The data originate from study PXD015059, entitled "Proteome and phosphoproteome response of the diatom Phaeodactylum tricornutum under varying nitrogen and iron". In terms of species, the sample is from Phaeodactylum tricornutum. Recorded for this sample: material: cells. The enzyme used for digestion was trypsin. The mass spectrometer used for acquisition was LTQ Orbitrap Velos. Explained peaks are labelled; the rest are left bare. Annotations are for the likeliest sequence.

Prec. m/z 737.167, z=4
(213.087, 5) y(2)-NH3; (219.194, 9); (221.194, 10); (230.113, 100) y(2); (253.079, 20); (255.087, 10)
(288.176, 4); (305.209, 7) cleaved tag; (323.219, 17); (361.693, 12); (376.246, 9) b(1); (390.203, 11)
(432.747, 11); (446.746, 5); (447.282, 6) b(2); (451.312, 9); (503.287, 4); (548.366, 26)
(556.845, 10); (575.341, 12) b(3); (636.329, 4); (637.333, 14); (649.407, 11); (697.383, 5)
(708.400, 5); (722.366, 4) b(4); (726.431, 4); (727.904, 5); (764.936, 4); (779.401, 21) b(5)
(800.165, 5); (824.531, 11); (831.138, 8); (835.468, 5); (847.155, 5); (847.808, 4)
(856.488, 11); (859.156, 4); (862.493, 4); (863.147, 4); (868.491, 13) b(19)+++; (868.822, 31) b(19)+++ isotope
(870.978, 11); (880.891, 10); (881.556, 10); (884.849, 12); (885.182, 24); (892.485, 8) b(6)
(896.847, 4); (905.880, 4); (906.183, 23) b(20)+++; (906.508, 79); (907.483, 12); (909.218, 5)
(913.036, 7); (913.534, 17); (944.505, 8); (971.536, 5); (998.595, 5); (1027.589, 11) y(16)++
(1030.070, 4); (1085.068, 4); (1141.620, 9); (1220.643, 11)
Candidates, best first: {"[iTRAQ8plex]-AAQM[Oxidation]GILALM[Oxidation]VHEK[iTRAQ8plex]LGVSLIPN": "90%"}
Monoisotopic mass: 2944.6703 Da
Matched intensity: 33%
Backbone bonds with an ion: 8 of 21
Measured neutral mass: 2944.639 Da